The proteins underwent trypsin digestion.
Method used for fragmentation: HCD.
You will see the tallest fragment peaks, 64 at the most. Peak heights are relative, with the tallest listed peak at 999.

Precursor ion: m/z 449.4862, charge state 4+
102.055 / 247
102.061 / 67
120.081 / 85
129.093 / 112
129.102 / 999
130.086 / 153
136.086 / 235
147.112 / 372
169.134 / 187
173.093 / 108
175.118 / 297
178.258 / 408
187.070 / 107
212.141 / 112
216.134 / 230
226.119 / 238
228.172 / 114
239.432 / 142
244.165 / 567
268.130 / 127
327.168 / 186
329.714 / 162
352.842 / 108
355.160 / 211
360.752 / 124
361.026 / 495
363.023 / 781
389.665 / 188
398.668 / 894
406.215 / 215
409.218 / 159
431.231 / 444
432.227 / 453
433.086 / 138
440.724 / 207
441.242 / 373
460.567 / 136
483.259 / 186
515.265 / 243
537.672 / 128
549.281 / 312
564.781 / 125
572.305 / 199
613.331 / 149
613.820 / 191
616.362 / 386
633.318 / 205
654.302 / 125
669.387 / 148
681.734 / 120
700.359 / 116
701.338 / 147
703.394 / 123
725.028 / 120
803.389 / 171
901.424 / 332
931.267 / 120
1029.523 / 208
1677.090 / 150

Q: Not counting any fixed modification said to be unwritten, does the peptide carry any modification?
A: No, none.

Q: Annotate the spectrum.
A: 147.11 [y1+ +K], 244.17 [y2+ +P], 572.31 [y5+ +AEQ], 701.34 [y6+ +E], 901.42 [y8+ +AE], 1029.52 [y9+ +K], 515.27 [y9++], 613.33 [y11++ +PV], 409.22 [y11+++], 216.13 [b2+ +SK], 441.24 [b4+ +PQ], 432.23 [b12+++], 129.10 [y1-H2O+], 130.09 [y1-NH3+], 483.26 [y4-H2O+], 355.16 [int PQE], 102.06 [Imm-E]

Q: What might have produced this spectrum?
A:
- SKPQEPVKAEEAEQPK (very strong, 99%)

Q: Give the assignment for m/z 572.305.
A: Ion y5+ is the peak at m/z 572.305: the last 5 residues (AEQPK), charge 1+.